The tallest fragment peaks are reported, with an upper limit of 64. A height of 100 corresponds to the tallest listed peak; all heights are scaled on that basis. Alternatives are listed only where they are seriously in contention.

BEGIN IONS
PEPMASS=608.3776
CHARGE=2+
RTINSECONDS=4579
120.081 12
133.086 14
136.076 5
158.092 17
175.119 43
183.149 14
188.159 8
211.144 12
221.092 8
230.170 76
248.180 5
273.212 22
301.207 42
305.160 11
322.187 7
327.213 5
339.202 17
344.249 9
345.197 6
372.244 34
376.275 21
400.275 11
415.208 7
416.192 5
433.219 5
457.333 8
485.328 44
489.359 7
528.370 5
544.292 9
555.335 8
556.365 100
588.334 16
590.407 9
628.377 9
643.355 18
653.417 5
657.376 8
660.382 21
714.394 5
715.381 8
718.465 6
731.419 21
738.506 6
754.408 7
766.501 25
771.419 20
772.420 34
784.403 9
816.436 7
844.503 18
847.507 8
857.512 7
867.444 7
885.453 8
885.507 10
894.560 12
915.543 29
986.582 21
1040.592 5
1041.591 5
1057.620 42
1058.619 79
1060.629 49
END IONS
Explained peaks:
- y_1, 175.119
- y_2, 322.187
- y_5, 660.382
- y_6, 731.419
- y_7, 844.503
- y_8, 915.543
- b_1, 301.207
- b_2, 372.244
- b_3, 485.328
- b_4, 556.365
- b_5, 653.417
- b_6, 766.501
- b_7, 894.560
- y_1-NH3, 158.092
- y_2-NH3, 305.160
- y_3-NH3, 433.219
- y_5-NH3, 643.355
- y_6-NH3, 714.394
- a_1, 273.212
- a_2, 344.249
- a_3, 457.333
- a_4, 528.370
- a_6, 738.506
- PL-CO internal, 183.149
- PL internal, 211.144
- PLQ internal, 339.202
- imm(F), 120.081
- whole tag, 230.170
First choice: (tmt)-AALAPLQFR [fairly confident]
Mods: a TMT 6/10/11-plex tag on the N-terminus
Formula: C54[13C]4H95N14[15N]O13
Calculated monoisotopic mass: 1214.7338 Da
Error: +5.6 ppm
Neutral mass: 1214.741 Da
Residues the ladder does not order: none

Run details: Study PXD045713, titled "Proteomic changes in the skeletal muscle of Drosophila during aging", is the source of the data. Species: Drosophila melanogaster. Recorded for this sample: run type: fraction series; strain: w1118; material: thorax (skeletal muscle), male; mixed conditions: age 1 week and 8 weeks; fraction: 10. The peptides result from digestion with trypsin. Note that the data were acquired on Orbitrap Fusion with HCD fragmentation.